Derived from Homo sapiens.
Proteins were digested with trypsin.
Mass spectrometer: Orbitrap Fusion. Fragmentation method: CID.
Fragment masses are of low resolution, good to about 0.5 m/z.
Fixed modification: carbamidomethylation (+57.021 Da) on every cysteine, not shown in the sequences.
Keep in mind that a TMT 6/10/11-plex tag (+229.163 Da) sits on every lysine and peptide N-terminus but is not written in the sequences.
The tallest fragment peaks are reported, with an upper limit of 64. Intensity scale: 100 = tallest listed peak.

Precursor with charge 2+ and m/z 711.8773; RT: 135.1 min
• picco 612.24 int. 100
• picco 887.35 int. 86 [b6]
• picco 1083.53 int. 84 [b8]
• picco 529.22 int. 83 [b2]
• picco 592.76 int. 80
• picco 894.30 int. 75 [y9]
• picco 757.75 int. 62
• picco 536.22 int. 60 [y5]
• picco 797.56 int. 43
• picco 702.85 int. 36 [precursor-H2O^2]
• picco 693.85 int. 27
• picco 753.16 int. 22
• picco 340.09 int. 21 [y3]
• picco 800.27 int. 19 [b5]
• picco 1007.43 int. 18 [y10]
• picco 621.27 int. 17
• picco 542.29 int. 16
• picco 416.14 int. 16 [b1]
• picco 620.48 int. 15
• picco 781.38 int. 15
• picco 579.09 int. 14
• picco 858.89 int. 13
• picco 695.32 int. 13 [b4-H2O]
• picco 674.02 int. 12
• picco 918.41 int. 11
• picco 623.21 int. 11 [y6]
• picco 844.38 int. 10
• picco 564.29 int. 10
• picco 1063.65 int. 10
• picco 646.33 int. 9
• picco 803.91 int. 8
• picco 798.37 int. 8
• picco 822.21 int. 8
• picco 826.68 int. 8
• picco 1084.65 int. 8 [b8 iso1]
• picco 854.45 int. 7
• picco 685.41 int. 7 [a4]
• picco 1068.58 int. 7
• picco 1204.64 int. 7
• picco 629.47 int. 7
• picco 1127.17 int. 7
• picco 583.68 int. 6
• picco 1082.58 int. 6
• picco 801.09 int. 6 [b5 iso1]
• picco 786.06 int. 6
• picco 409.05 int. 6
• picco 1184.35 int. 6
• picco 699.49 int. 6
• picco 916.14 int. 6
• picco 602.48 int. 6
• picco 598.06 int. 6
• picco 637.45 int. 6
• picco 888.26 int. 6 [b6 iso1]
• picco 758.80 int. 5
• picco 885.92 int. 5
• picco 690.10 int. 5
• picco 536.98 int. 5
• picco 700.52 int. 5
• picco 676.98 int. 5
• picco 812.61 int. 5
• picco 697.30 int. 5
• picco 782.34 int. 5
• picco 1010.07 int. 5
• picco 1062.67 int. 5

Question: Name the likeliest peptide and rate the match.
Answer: WLPSSSPVTGY - 0.99

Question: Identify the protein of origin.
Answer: Fibronectin (FN1, P02751), residues 1653 to 1663.

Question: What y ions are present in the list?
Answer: y3, y5, y6, y9 and y10.

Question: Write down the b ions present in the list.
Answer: b1, b2, b5, b6 and b8.

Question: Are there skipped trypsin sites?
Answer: No missed sites.